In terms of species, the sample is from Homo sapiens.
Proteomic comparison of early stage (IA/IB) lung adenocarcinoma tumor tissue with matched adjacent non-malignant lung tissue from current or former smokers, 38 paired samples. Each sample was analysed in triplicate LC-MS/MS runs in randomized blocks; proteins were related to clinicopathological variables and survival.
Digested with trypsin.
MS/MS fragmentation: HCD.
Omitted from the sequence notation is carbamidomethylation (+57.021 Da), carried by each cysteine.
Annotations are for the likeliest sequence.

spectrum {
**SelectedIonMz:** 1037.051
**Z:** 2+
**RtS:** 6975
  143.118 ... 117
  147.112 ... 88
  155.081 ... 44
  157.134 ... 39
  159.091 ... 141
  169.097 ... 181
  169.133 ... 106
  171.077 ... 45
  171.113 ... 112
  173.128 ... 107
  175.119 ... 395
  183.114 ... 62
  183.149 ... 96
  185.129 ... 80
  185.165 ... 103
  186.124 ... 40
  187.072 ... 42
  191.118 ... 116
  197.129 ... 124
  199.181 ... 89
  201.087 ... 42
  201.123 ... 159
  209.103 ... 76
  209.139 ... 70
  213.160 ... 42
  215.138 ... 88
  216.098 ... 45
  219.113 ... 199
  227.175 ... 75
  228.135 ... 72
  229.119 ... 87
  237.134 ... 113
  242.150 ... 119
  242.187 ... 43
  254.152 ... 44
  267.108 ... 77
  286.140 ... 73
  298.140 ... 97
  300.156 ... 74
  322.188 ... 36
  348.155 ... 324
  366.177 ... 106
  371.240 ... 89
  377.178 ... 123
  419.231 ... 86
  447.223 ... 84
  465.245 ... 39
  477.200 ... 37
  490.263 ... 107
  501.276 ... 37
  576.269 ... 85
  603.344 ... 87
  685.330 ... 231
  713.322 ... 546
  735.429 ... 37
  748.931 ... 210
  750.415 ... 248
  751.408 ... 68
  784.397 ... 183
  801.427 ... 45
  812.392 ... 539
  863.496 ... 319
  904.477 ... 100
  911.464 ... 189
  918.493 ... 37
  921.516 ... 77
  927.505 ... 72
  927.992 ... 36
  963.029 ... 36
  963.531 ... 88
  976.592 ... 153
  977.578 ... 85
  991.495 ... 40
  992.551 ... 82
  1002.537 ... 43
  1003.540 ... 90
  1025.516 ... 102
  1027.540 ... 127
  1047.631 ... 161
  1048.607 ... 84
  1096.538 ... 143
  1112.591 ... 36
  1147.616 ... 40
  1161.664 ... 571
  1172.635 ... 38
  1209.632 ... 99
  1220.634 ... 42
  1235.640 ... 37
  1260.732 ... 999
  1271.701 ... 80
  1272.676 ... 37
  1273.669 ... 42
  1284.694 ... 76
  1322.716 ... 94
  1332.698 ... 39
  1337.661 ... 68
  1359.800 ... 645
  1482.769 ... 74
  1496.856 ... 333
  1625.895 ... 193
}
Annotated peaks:
mz,ion
157.134,int(AI-CO)
173.128,int(LS-CO)
175.119,y1
183.114,int(LS-H2O)
185.129,int(AI)
191.118,a2
199.181,int(IL-CO)
201.087,int(AE)
201.123,int(LS)
209.139,int(HV-CO)
219.113,b2
227.175,int(IL)
229.119,int(EV)
237.134,int(HV)
267.108,int(EH)
300.156,int(AEV)
348.155,b3
366.177,int(VEH)
377.178,y3
419.231,a4
447.223,b4
465.245,int(VEHV)
490.263,y4
576.269,b5
603.344,y5
685.330,a6
713.322,b6
748.931,y13²⁺
750.415,y6
784.397,a7
812.392,b7
863.496,y7
911.464,b8
918.493,y16-H2O²⁺
927.505,y16²⁺
963.029,y17²⁺
963.531,y17²⁺+i
976.592,y8
1025.516,b9
1047.631,y9
1096.538,b10
1161.664,y10
1209.632,b11
1260.732,y11
1322.716,b12
1359.800,y12
1496.856,y13
1625.895,y14
Possible identities:
- FAEVEHVVNAILFLLSDR as its M+1 isotope (0.90)
PTMs: none
Molecular formula: C96H150N24O27
Backbone bonds with an ion: 16 of 17
Precursor neutral mass: 2072.087 Da (M+1 peak)
Stretches of unproven order: S16-D17